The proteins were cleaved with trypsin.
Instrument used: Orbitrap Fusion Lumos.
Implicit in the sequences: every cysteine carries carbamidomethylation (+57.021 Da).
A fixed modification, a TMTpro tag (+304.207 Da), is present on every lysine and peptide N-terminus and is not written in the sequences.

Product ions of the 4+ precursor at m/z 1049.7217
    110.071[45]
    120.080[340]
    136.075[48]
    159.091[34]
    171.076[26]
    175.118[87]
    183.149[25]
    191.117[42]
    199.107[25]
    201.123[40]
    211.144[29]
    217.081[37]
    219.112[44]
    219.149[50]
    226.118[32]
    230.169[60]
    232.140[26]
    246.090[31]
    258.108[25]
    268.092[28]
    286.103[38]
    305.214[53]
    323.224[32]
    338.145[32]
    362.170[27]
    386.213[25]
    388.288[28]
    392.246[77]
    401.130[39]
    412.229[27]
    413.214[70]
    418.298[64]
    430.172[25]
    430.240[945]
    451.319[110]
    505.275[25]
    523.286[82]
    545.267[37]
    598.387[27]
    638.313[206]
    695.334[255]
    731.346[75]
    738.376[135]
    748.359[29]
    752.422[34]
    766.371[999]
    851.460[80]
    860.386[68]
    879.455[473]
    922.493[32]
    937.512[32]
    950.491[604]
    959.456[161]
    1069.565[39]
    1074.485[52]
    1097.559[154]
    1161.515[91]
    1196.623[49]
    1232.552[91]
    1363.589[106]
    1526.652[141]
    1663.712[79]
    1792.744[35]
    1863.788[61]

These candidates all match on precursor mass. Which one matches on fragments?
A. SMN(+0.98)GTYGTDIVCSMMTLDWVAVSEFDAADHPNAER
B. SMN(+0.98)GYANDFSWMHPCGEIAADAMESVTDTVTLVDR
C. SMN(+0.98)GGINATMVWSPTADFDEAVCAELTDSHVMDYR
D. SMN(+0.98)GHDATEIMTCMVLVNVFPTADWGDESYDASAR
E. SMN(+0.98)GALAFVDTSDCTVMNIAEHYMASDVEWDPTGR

SMN(+0.98)GALAFVDTSDCTVMNIAEHYMASDVEWDPTGR, labeled E. Series b and y, matched ions: 8 for A, 5 for B, 5 for C, 5 for D and 24 for E.

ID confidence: very strong
Fragment annotation:
766.371 b5
430.240 y4
950.491 b7
879.455 b6
120.080 immonium F
695.334 b4
638.313 b3
959.456 y8
1097.559 b8
1526.652 y13
738.376 a5
1363.589 y12
1232.552 y11
1161.515 y10
175.118 y1
523.286 b2
851.460 a6
1663.712 y14
392.246 b1
731.346 y6
413.214 y4-NH3
860.386 y7
1863.788 y16
305.214 cleaved tag
1074.485 y9
1196.623 b9
136.075 immonium Y
110.071 immonium H
219.112 internal AF
191.117 internal AF-CO
201.123 internal TV
1069.565 a8
545.267 y5
217.081 internal DT
1792.744 y15
159.091 immonium W
922.493 a7
338.145 internal AEH
246.090 internal MN
748.359 b5-H2O
412.229 y4-H2O
362.170 internal FVD
232.140 y2
199.107 internal PT
430.172 internal EHY
505.275 b2-H2O